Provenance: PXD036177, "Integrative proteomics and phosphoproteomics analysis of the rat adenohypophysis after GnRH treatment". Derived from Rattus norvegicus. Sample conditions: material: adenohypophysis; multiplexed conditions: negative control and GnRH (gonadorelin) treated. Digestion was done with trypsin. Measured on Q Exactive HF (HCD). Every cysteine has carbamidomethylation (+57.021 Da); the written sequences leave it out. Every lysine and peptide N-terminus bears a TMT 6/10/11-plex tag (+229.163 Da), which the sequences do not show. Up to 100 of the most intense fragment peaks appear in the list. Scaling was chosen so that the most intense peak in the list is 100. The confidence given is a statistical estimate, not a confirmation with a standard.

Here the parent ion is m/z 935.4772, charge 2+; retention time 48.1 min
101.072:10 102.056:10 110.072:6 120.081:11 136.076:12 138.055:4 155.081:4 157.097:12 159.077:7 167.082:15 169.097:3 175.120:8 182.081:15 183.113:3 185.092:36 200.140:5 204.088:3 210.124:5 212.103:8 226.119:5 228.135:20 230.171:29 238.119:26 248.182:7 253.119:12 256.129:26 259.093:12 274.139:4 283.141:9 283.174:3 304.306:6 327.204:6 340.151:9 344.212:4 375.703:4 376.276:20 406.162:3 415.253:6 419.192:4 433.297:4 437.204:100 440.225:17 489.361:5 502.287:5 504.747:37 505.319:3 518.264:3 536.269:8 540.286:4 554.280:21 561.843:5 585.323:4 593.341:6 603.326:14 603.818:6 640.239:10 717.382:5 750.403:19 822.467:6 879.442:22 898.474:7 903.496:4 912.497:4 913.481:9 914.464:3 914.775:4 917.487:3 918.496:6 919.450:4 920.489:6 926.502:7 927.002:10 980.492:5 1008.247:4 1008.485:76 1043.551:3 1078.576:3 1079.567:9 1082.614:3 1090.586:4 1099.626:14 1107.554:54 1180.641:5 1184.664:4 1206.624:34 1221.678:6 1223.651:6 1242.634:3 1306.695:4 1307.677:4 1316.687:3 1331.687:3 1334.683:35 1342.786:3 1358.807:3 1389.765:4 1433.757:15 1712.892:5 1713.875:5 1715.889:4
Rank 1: NASTFEEVVQVPSAY (very high, 99%)
Modified residues: only the fixed ones; Elemental formula: C81[13C]4H129N18[15N]O28; Theoretical neutral mass: 1868.9359 Da; Precursor error: +2.1 ppm
Annotated peaks: imm Q = 101.072, imm E = 102.056, imm F = 120.081, imm Y = 136.076, int PS-CO = 157.097, int AS = 159.077, int PS-H2O = 167.082, y1 = 182.081, int PS = 185.092, int VQ-CO = 200.140, int VQ = 228.135, intact tag = 230.171, int PSA-H2O = 238.119, y2 = 253.119, int PSA = 256.129, int EE = 259.093, int VVQ = 327.204, y3 = 340.151, b1 = 344.212, int FEE = 406.162, b2 = 415.253, y4-H2O = 419.192, y4 = 437.204, b3 = 502.287, y5-H2O = 518.264, y5 = 536.269, b4-H2O = 585.323, b4 = 603.326, b5 = 750.403, b6 = 879.442, a7 = 980.492, b7 = 1008.485, b8 = 1107.554, b9 = 1206.624, a10 = 1306.695, b10 = 1334.683, b11 = 1433.757